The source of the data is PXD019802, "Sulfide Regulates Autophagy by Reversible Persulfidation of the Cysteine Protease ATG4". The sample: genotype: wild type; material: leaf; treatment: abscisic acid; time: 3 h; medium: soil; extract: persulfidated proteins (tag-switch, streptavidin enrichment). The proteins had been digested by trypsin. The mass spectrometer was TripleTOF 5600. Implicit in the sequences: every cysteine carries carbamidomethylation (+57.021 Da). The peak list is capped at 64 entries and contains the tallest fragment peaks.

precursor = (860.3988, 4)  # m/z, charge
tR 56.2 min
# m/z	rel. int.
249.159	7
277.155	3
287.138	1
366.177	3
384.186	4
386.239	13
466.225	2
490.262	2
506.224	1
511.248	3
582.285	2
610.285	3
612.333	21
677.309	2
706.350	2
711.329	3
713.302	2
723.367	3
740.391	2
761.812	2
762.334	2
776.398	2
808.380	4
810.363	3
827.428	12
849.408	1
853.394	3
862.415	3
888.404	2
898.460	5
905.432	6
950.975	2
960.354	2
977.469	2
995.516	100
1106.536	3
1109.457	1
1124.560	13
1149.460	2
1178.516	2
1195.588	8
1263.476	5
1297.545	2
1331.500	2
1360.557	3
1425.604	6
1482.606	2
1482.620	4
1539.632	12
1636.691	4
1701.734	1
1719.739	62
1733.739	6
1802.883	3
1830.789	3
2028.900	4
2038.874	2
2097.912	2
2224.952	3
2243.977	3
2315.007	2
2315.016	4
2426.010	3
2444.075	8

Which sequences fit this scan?
  YLNDYESSHSTGAGGPPPPTSQAEPASQPEPAAK, 0.99

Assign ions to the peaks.
| m/z | ion |
|---|---|
| 249.159 | a2 |
| 277.155 | b2 |
| 384.186 | internal-PASQ |
| 386.239 | y4 |
| 490.262 | internal-PPPPT |
| 506.224 | b4 |
| 511.248 | internal-PPTSQ |
| 582.285 | internal-PPTSQA |
| 610.285 | internal-PASQPE |
| 612.333 | y6 |
| 713.302 | b13++ |
| 723.367 | y7-NH3 |
| 740.391 | y7 |
| 761.812 | b15-NH3++ |
| 827.428 | y8 |
| 898.460 | y9 |
| 995.516 | y10 |
| 1106.536 | y11-H2O |
| 1109.457 | b9 |
| 1124.560 | y11 |
| 1195.588 | y12 |
| 1297.545 | b11 |
| 1425.604 | b13 |
| 1482.620 | b14 |
| 1539.632 | b15 |
| 1636.691 | b16 |
| 1733.739 | b17 |
| 1802.883 | y18 |
| 1830.789 | b18 |
| 2028.900 | b20 |
| 2097.912 | b21-H2O |
| 2243.977 | b22 |
| 2315.016 | b23 |
| 2426.010 | b24-H2O |
| 2444.075 | b24 |